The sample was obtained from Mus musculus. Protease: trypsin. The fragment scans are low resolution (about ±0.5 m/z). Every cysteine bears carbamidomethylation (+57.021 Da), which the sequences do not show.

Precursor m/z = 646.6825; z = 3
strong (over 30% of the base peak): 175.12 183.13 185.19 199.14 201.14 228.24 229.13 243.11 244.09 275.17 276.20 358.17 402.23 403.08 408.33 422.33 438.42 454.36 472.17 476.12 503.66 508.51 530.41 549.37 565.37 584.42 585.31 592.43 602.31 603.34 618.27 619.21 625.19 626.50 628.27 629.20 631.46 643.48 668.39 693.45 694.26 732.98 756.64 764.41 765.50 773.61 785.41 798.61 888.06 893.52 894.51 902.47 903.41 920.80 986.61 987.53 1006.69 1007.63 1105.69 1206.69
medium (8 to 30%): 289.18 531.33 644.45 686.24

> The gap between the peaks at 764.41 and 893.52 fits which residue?
The peaks are 129.11 apart, matching glutamate (E) with residue mass 129.04.

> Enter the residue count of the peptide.
The peptide is 17 residues long.

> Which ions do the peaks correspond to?
228.24 = b2, 275.17 = y2, 422.33 = y3, 585.31 = b5, 592.43 = y5, 693.45 = y6, 764.41 = y7, 893.52 = y8, 894.51 = y8 isotope, 1006.69 = y9, 1007.63 = y9 isotope, 1105.69 = y10, 1206.69 = y11

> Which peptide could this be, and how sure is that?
{"LNNNEFTVLEATGIFKK": 0.99}

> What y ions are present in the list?
y2, y3, y5, y6, y7, y8, y9, y10 and y11.

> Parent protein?
Slit homolog 2 protein (Slit2, Q9R1B9), residues 532 to 548.